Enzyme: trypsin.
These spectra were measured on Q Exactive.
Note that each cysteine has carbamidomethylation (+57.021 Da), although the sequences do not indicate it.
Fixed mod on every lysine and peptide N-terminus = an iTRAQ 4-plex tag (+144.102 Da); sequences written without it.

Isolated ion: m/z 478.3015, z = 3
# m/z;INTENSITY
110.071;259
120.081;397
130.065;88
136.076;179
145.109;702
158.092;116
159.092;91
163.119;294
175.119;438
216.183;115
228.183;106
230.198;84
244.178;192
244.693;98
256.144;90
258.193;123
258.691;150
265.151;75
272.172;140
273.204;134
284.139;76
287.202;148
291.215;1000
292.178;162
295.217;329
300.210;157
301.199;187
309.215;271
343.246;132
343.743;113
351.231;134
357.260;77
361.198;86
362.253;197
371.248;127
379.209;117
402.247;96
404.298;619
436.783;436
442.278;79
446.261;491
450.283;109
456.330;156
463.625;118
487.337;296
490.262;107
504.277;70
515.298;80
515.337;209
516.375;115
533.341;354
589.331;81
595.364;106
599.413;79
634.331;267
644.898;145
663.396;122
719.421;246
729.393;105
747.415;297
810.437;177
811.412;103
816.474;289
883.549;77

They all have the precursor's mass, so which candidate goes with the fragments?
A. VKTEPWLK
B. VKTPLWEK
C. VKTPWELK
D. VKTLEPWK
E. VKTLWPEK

Best fit: C
b and y ions matched to peaks: 9 for A, 8 for B, 11 for C, 7 for D and 7 for E.

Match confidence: 99%
Peaks accounted for: cleaved tag at 145.109, immonium W at 159.092, a1 at 216.183, b1 at 244.178, b2 2+ at 258.691, y1-H2O at 273.204, y1 at 291.215, b3-H2O 2+ at 300.210, b3 2+ at 309.215, y2 at 404.298, b6 2+ at 515.298, b2 at 516.375, y3 at 533.341, y7 2+ at 595.364, b3-H2O at 599.413, y4 at 719.421, y5 at 816.474